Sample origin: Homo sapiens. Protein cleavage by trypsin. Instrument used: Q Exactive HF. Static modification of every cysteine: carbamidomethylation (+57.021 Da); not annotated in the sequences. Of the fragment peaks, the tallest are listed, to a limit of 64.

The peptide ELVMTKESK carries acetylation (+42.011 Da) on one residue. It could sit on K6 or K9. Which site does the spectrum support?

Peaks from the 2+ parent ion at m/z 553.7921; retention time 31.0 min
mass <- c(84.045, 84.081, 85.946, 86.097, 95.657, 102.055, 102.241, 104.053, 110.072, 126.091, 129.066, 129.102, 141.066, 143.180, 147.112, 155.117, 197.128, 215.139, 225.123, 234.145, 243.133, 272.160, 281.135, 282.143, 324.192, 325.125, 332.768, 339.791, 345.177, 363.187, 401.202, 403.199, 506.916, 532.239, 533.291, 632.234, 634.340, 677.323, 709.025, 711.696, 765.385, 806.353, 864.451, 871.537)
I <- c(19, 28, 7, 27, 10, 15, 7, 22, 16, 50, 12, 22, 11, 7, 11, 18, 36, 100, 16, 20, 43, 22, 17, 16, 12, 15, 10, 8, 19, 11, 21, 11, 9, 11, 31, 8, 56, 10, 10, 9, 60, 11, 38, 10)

The signal assigned to y(1) at 147.112, y(2) at 234.145 and y(3) at 363.187 is compatible with K6 and not with K9. The modification lies on K6, hence ELVMTK[+42.0106]ESK.

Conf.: 0.99
Identified fragments:
m/z 147.112: y(1)
m/z 234.145: y(2)
m/z 363.187: y(3)
m/z 533.291: y(4)
m/z 634.340: y(5)
m/z 765.385: y(6)
m/z 864.451: y(7)
m/z 243.133: b(2)
m/z 129.102: y(1)-H2O
m/z 345.177: y(3)-H2O
m/z 225.123: b(2)-H2O
m/z 324.192: b(3)-H2O
m/z 102.055: a(1)
m/z 215.139: a(2)
m/z 272.160: TK[+42.0106] internal
m/z 401.202: TK[+42.0106]E internal
m/z 403.199: MTK[+42.0106] internal
m/z 84.045: immonium E-H2O
m/z 84.081: immonium K-NH3
m/z 86.097: immonium L/I
m/z 104.053: immonium M
m/z 126.091: immonium K(ac)-NH3